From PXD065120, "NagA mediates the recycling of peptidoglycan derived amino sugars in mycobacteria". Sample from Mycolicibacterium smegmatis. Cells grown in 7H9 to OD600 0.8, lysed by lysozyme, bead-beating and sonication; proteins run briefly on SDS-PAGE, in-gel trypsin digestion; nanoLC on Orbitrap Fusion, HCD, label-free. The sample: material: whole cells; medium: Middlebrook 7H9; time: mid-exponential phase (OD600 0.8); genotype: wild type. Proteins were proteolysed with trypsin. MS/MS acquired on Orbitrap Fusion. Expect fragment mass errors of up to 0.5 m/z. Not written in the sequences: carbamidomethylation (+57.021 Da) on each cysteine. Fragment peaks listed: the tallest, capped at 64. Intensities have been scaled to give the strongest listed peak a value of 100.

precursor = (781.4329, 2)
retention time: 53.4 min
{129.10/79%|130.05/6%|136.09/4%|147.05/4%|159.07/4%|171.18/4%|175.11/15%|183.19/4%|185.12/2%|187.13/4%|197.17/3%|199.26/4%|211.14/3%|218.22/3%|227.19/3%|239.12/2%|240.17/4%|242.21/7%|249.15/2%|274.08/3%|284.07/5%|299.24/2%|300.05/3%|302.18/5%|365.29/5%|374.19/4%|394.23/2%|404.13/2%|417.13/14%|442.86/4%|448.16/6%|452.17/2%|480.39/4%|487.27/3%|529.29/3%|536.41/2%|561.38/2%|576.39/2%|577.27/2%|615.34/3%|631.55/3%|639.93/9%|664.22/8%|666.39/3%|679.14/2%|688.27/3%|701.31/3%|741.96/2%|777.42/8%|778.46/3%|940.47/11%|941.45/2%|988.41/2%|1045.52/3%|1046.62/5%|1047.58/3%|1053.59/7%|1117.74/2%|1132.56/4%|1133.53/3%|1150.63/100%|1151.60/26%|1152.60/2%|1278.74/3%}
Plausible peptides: {"LGIKPLYLSETGDR": 0.99}
Mass error: +0.1 ppm | Share of listed intensity explained: 48% | Cleavages seen: 10 of 13
Assigned peaks: 136.09 = imm. Y; 171.18 = b2; 175.11 = y1; 284.07 = b3; 394.23 = b4-H2O; 448.16 = y4; 577.27 = y5; 639.93 = y11²⁺; 664.22 = y6; 777.42 = y7; 778.46 = y7+i; 940.47 = y8; 941.45 = y8+i; 1053.59 = y9; 1132.56 = y10-H2O; 1150.63 = y10; 1151.60 = y10+i; 1278.74 = y11